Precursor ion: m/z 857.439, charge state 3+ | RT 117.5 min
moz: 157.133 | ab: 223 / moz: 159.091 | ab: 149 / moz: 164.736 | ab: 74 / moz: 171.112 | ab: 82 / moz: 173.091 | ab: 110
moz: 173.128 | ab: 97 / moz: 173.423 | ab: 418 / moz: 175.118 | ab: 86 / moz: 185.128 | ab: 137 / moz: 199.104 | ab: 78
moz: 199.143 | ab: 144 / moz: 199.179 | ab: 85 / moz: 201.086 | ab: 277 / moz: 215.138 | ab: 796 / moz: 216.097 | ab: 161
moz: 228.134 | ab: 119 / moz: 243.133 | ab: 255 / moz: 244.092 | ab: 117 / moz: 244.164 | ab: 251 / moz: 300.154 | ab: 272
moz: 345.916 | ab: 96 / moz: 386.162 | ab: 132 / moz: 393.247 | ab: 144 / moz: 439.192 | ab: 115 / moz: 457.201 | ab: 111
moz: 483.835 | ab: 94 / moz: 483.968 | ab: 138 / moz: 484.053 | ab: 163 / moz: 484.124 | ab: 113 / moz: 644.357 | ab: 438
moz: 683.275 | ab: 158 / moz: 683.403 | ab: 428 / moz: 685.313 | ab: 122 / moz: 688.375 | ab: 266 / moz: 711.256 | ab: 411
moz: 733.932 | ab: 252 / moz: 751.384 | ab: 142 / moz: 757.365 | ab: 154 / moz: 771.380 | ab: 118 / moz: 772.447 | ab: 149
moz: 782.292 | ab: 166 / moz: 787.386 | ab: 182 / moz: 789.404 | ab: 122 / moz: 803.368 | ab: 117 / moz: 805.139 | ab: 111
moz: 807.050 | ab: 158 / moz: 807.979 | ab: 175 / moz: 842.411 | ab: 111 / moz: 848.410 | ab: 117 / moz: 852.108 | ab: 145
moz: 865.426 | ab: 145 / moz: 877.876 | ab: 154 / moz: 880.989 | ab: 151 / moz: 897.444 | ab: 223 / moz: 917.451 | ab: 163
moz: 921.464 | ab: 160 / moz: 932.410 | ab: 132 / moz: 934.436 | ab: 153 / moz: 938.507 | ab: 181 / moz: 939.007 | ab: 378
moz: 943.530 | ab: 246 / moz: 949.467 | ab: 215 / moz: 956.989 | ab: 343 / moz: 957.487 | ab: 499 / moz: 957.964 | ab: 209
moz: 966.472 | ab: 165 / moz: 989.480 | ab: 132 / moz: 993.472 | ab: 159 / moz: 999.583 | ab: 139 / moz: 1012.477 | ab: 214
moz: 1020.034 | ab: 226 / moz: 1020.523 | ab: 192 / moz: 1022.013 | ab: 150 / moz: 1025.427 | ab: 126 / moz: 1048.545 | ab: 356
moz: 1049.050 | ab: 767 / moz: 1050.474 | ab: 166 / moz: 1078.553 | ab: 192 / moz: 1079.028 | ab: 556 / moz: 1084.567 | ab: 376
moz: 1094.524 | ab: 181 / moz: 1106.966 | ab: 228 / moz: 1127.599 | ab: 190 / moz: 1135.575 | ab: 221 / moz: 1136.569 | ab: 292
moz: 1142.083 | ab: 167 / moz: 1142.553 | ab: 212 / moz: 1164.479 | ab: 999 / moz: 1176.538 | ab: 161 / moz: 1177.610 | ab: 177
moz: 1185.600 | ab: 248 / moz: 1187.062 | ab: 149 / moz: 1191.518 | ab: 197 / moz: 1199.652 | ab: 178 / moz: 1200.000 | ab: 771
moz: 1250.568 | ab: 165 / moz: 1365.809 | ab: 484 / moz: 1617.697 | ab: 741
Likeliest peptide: ATSGSAGYDFFTPVAVNLKPGETLK - fairly confident
Explained intensity: 20%; Bonds covered: 11 of 24; Order not fixed by the main ion series: A1-T2, S3-G4, S5-A6, P13-V16, N17-L18, P20-K25
Marked peaks: 644.36 is y6, 772.45 is y7, 999.58 is y9, 1365.81 is y13, 683.40 is y13 2+, 733.93 is y14 2+, 880.99 is y16 2+, 938.51 is y17 2+, 1020.03 is y18 2+, 1048.55 is y19 2+, 1127.60 is y21 2+, 173.09 is b2, 386.16 is b5-H2O, 457.20 is b6-H2O, 939.01 is y17 2+ 13C, 1049.05 is y19 2+ 13C

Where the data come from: Sample details: material: cell lysate; treatment: vehicle (DMSO); time: 4 h. Peptides were produced with trypsin as the protease. The mass spectrometer was Orbitrap Fusion.